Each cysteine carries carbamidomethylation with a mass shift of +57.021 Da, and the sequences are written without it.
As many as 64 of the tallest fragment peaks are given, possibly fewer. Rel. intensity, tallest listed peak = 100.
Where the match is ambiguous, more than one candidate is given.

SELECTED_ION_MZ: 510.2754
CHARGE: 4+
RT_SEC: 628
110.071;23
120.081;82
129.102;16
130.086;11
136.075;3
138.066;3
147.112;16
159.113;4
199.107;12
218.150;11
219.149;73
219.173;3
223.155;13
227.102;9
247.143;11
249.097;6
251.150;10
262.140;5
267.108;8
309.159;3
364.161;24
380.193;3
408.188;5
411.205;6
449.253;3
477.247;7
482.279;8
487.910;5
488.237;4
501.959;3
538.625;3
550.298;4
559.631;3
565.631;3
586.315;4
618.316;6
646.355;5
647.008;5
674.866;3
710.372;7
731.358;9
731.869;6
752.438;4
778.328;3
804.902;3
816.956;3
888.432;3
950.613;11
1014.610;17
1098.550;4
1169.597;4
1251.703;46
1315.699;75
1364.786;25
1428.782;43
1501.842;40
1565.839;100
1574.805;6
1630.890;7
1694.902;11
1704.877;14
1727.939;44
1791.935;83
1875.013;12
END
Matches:
- VFPEHIGEDVLRPAM(ox)LAK | 0.99
Chemical formula: C92H148N24O26S | Calculated mass: 2037.0717 Da | Mass error: +0.4 ppm | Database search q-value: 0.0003 | Measured neutral mass: 2037.072 Da | Residues whose order the peaks leave open: G7-D9, V10-R12, P13-L16
Annotated peaks: y1 (147.11) | y2 (218.15) | y6 (646.36) | y9 (1014.61) | y12 (1315.70) | y13 (1428.78) | y14 (1565.84) | y15 3+ (565.63) | y16 (1791.94) | y17 3+ (647.01) | b2 (247.14) | y1-H2O (129.10) | y1-NH3 (130.09) | y9-CH4SO (950.61) | y12-CH4SO (1251.70) | y13-CH4SO (1364.79) | y14-CH4SO (1501.84) | y15-CH4SO (1630.89) | y16-CH4SO (1727.94) | y17-CH4SO (1875.01) | a2 (219.15) | internal-PE-CO (199.11) | internal-HI-CO (223.16) | internal-PE (227.10) | internal-EH-H2O (249.10) | internal-HI (251.15) | internal-EH (267.11) | internal-PEH (364.16) | internal-EHI (380.19) | internal-PEHI (477.25) | immonium H (110.07) | immonium F (120.08)

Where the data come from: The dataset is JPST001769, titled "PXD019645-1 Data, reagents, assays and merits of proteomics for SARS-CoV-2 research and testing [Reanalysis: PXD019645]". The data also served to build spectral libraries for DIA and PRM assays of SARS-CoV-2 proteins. The sample was digested using trypsin. Tandem mass spectra were obtained on Orbitrap Fusion Lumos.